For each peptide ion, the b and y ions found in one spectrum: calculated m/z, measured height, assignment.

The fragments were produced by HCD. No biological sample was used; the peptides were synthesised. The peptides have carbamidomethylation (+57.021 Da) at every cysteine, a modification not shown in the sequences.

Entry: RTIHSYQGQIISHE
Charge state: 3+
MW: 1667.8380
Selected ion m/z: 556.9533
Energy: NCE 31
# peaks
148.060; 17 y1 | 254.653; 54 b4^2 | 285.119; 54 y2 | 298.169; 71 b5^2
371.240; 29 b3 | 372.151; 62 y3 | 379.701; 33 b6^2 | 443.730; 71 b7^2
456.233; 8 y8^2 | 472.241; 29 b8^2 | 485.235; 42 y4 | 508.299; 54 b4
536.270; 100 b9^2 | 592.812; 54 b10^2 | 595.331; 33 b5 | 598.320; 29 y5
649.354; 17 b11^2 | 692.870; 21 b12^2 | 726.378; 8 y6 | 758.394; 33 b6
783.400; 75 y7 | 886.453; 8 b7 | 911.458; 21 y8 | 943.474; 12 b8
1071.533; 8 b9 | 1074.521; 8 y9 | 1161.553; 8 y10
//

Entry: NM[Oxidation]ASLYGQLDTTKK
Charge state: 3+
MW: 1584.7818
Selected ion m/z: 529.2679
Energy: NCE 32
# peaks
147.113; 20 y1 | 239.155; 7 y4^2 | 262.086; 75 b2 | 275.208; 18 y2
296.669; 8 y5^2 | 333.123; 25 b3 | 353.211; 22 y6^2 | 376.255; 16 y3
417.240; 6 y7^2 | 420.155; 18 b4 | 445.751; 33 y8^2 | 477.303; 49 y4
527.282; 80 y9^2 | 533.239; 17 b5 | 583.824; 28 y10^2 | 592.330; 100 y5
627.340; 79 y11^2 | 662.859; 43 y12^2 | 696.302; 10 b6 | 705.414; 80 y6
736.377; 3 y13^2 | 753.324; 3 b7 | 833.473; 12 y7 | 881.382; 3 b8
890.494; 60 y8 | 1053.557; 32 y9 | 1166.642; 4 y10 | 1253.674; 2 y11
//

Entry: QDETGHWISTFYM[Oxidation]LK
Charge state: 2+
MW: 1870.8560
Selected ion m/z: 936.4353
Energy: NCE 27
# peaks
147.113; 20 y1 | 260.197; 35 y2 | 373.135; 15 b3 | 407.232; 35 y3
570.296; 15 y4 | 668.263; 40 b6 | 671.337; 20 y10^2 | 750.371; 15 y12^2
806.840; 20 b13^2 | 814.893; 20 y13^2 | 854.343; 60 b7 | 872.406; 10 y14^2
905.444; 100 y7 | 967.427; 50 b8 | 1018.528; 75 y8 | 1155.506; 10 b10
1204.607; 80 y9 | 1302.575; 20 b11 | 1341.666; 15 y10
//

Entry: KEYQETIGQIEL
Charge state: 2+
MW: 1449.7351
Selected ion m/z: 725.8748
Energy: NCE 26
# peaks
132.102; 6 y1 | 258.145; 2 b2 | 261.145; 18 y2 | 374.229; 13 y3
390.182; 2 b6^2 | 421.208; 4 b3 | 446.724; 4 b7^2 | 475.235; 4 b8^2
502.287; 1 y4 | 539.264; 20 b9^2 | 549.267; 6 b4 | 559.309; 5 y5
595.806; 18 b10^2 | 660.328; 8 b11^2 | 672.393; 3 y6 | 678.309; 13 b5
773.440; 2 y7 | 779.357; 18 b6 | 892.441; 49 b7 | 949.463; 11 b8
1077.521; 100 b9 | 1190.605; 52 b10 | 1319.648; 8 b11
//

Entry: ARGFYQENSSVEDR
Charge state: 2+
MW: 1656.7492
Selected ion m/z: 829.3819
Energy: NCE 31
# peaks
175.119; 100 y1 | 228.146; 18 b2 | 290.146; 63 y2 | 419.188; 7 y3
518.257; 3 y4 | 595.299; 7 b5 | 605.289; 4 y5 | 692.321; 7 y6
723.357; 5 b6 | 806.364; 27 y7 | 852.400; 22 b7 | 935.406; 15 y8
966.443; 8 b8 | 1053.475; 3 b9 | 1063.465; 12 y9 | 1140.507; 9 b10
1226.528; 11 y10 | 1239.575; 12 b11 | 1368.618; 39 b12 | 1430.618; 23 y12
1483.645; 64 b13
//

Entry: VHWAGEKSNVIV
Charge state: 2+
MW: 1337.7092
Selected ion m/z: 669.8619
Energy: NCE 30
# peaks
118.086; 2 y1 | 231.170; 12 y2 | 237.135; 100 b2 | 423.214; 29 b3
494.251; 11 b4 | 505.246; 10 b9^2 | 554.780; 31 b10^2 | 611.322; 18 b11^2
620.328; 20 y11^2 | 680.315; 12 b6 | 845.473; 6 y8 | 916.510; 13 y9
1009.485; 6 b9 | 1102.589; 31 y10 | 1108.553; 16 b10
//

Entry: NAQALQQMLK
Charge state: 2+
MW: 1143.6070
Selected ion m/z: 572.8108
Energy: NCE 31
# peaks
147.113; 27 y1 | 186.087; 27 b2 | 260.197; 12 y2 | 314.146; 38 b3
324.181; 2 y5^2 | 380.723; 3 y6^2 | 385.183; 15 b4 | 391.237; 12 y3
480.271; 6 y8^2 | 498.267; 9 b5 | 515.789; 9 y9^2 | 519.296; 25 y4
647.354; 30 y5 | 760.439; 49 y6 | 831.476; 100 y7 | 959.534; 45 y8
1030.571; 2 y9
//

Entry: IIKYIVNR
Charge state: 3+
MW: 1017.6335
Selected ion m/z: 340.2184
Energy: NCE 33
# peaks
175.119; 45 y1 | 227.175; 2 b2 | 289.162; 27 y2 | 388.230; 49 y3
396.740; 5 y6^2 | 501.314; 43 y4 | 518.334; 6 b4 | 664.378; 100 y5
792.473; 11 y6
//

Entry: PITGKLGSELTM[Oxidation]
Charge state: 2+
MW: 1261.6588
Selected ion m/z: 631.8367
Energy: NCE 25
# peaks
166.053; 60 y1 | 211.144; 57 b2 | 267.101; 59 y2 | 312.192; 14 b3
369.213; 2 b4 | 380.185; 10 y3 | 497.308; 8 b5 | 498.790; 8 b10^2
509.228; 3 y4 | 526.768; 4 y10^2 | 549.314; 17 b11^2 | 583.310; 4 y11^2
596.260; 3 y5 | 610.392; 8 b6 | 653.281; 5 y6 | 667.414; 6 b7
754.446; 3 b8 | 766.365; 7 y7 | 883.488; 12 b9 | 894.460; 3 y8
951.482; 17 y9 | 996.572; 36 b10 | 1052.529; 100 y10 | 1097.620; 27 b11
1165.613; 8 y11
//

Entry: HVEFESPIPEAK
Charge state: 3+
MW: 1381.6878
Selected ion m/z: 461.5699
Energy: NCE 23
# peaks
147.113; 1 y1 | 218.150; 14 y2 | 222.626; 7 y4^2 | 237.135; 7 b2
321.648; 4 b5^2 | 327.695; 38 y6^2 | 347.193; 1 y3 | 365.164; 9 b6^2
366.177; 8 b3 | 371.211; 13 y7^2 | 413.690; 5 b7^2 | 444.245; 100 y4
513.246; 25 b4 | 557.329; 7 y5 | 642.288; 43 b5 | 654.382; 46 y6
729.320; 31 b6 | 741.414; 12 y7 | 939.457; 2 b8
//